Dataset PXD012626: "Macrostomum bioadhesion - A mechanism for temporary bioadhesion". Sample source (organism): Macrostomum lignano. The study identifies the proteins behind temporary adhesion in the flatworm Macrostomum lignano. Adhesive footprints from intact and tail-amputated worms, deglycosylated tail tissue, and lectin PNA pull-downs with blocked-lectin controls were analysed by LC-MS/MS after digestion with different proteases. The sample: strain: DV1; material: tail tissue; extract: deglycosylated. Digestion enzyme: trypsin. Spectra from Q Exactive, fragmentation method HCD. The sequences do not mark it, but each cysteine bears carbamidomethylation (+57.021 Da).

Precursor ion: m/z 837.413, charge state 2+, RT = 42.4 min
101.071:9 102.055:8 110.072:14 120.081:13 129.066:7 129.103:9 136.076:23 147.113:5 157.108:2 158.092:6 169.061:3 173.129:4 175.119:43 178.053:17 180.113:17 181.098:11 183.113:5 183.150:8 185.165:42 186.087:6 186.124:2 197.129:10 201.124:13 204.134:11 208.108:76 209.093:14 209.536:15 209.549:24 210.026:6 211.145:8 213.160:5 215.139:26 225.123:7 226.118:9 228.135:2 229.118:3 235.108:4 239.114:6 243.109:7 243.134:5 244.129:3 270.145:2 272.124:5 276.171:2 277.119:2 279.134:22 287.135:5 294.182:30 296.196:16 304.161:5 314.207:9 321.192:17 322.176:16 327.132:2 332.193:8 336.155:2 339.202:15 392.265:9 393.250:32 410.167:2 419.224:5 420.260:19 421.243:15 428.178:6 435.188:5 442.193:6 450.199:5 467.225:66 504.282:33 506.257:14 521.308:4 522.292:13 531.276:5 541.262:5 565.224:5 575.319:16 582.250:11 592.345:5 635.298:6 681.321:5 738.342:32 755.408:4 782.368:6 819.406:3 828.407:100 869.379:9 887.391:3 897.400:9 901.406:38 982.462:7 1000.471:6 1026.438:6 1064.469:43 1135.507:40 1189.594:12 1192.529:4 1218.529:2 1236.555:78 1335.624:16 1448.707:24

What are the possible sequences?
QPLVTAYYGVDYER
Probability: 99%
Also possible: none close

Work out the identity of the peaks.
[(828.407, "parent-H2O++"), (1236.555, "y10"), (208.108, "b2-H2O"), (467.225, "y3"), (175.119, "y1"), (1064.469, "y8"), (185.165, "internal-LV-CO"), (1135.507, "y9"), (901.406, "y7"), (738.342, "y6"), (1448.707, "y12"), (136.076, "immonium Y"), (420.260, "b4-H2O"), (321.192, "b3-H2O"), (1335.624, "y11"), (322.176, "b3-NH3"), (296.196, "internal-LVT-H2O"), (339.202, "b3"), (421.243, "b4-NH3"), (209.093, "b2-NH3"), (522.292, "b5-NH3"), (201.124, "internal-VT"), (1189.594, "b11-H2O"), (582.250, "y4"), (101.071, "a1"), (314.207, "internal-LVT"), (226.118, "b2"), (183.150, "internal-PL-CO"), (211.145, "internal-PL"), (102.055, "immonium E"), (158.092, "y1-NH3"), (450.199, "y3-NH3"), (272.124, "internal-GVD"), (565.224, "y4-NH3"), (183.113, "internal-VT-H2O"), (304.161, "y2"), (213.160, "internal-LV"), (592.345, "b6-H2O"), (287.135, "y2-NH3"), (435.188, "internal-YGVD"), (681.321, "y5"), (173.129, "internal-VT-CO"), (235.108, "internal-AY"), (755.408, "b7-H2O"), (521.308, "b5-H2O"), (336.155, "internal-TAY"), (327.132, "internal-YY"), (157.108, "y1-H2O")]